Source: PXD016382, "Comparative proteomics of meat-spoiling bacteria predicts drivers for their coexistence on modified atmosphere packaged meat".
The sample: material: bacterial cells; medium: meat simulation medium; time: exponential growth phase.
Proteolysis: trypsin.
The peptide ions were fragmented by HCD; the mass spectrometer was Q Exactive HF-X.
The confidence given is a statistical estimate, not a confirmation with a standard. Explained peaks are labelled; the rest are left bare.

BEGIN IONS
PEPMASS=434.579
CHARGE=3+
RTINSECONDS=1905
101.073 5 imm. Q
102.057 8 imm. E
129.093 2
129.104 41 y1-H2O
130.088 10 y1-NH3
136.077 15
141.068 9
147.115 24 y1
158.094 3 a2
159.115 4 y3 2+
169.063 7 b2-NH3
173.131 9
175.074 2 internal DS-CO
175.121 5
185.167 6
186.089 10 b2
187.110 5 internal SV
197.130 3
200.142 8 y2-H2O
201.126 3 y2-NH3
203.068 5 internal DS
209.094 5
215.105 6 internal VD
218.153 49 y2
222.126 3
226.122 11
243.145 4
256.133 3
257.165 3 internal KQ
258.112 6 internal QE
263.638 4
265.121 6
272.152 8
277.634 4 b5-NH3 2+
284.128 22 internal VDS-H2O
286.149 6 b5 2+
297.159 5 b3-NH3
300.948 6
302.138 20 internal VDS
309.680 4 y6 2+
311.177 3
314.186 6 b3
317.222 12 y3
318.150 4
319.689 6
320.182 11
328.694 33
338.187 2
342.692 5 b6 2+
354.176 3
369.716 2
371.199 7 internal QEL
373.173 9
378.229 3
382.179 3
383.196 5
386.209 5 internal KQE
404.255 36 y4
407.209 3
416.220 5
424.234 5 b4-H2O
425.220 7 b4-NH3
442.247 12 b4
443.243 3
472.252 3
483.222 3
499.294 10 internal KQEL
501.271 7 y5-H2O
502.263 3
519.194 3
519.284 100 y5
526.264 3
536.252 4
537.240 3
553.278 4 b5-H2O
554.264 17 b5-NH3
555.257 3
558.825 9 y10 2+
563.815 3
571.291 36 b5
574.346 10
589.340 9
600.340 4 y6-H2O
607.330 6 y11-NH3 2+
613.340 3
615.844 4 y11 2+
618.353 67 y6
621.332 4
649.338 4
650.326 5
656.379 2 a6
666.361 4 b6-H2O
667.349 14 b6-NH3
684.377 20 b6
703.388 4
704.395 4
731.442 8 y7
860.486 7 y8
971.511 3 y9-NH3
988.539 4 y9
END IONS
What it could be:
1. ANKQELVDSVAK 99%
PTMs: none | Molecular formula: C55H96N16O20 | Matched intensity: 72% | Backbone bonds with an ion: 11 of 11 | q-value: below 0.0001 | Species: Leuconostoc gelidum